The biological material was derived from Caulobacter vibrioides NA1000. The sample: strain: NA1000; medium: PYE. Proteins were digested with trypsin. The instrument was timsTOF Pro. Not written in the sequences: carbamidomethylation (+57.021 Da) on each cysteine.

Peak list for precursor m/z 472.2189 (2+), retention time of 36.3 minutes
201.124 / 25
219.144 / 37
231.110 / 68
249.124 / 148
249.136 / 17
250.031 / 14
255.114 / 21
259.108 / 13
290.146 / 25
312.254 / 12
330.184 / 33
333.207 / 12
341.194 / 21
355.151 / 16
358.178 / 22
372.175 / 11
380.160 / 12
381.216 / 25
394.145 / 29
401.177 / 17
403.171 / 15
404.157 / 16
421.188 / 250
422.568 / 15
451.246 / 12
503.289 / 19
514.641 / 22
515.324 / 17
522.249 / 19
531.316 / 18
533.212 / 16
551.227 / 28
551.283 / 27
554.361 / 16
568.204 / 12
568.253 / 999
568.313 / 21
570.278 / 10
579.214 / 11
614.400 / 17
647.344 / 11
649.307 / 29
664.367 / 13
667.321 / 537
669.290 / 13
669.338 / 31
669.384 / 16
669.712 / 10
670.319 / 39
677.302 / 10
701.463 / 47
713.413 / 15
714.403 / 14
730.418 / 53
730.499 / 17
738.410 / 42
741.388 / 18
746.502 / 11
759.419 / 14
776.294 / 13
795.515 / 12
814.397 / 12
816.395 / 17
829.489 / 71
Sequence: EFVFMDR
Reliability: 0.99
Mods: none
Explained intensity: 66%
Bond coverage: 5 of 6
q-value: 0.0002
From protein: 2-polyprenylphenol 6-hydroxylase accessory protein ubiB (CCNA_03421, A0A0H3CD82)
Protein positions: 398-404
Species: Caulobacter vibrioides
Order taken from the database: D6-R7
Marked peaks:
a2	249.124
b2-H2O	259.108
y2	290.146
b3-H2O	358.178
int FMD	394.145
y3-H2O	403.171
y3-NH3	404.157
y3	421.188
y4-NH3	551.227
y4	568.253
y5-H2O	649.307
y5	667.321
y6	814.397